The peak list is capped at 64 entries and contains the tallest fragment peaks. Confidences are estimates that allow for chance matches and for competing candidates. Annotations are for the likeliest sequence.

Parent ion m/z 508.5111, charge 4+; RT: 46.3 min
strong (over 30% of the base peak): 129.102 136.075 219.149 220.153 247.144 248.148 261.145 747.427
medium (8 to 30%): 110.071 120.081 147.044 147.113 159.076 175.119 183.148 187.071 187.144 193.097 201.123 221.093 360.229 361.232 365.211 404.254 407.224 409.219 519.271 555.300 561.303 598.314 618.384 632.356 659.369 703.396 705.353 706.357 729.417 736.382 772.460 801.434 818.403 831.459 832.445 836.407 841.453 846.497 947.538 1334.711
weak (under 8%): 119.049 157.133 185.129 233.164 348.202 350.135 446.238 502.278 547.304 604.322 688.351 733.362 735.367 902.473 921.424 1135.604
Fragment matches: 147.113 [y1], 404.254 [y3], 618.384 [y5], 747.427 [y6], 846.497 [y7], 947.538 [y8], 1135.604 [y10], 1334.711 [y12], 736.382 [y13^2+], 841.453 [y15^2+], 561.303 [y15^3+], 604.322 [y16^3+], 221.093 [b2], 350.135 [b3], 129.102 [y1-H2O], 729.417 [y6-H2O], 365.211 [y6-H2O^2+], 832.445 [y15-H2O^2+], 193.097 [a2], 348.202 [int. PIH], 110.071 [H immonium], 136.075 [Y immonium]
Top hit: YGEPIHAQGMTVETLKEK
Conf.: 0.99
Other contenders: -
PTMs: none | Formula: C89H143N23O29S | Monoisotopic mass: 2030.0143 Da | Precursor mass error: +0.5 ppm | Share of listed intensity explained: 36% | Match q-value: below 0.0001 | Taxon: Toxoplasma gondii | Precursor neutral mass: 2030.015 Da | Order not fixed by the main ion series: Y1-G2, P4-I5, A7-Q8, G9-M10, T14-L15, K16-E17

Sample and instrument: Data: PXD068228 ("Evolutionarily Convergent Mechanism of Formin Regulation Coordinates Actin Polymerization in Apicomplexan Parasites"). Biological source: Toxoplasma gondii ME49. Recorded for this sample: strain: ME49; extract: in-gel tryptic digest. Digestion protease: trypsin. For these measurements the instrument was Orbitrap Eclipse.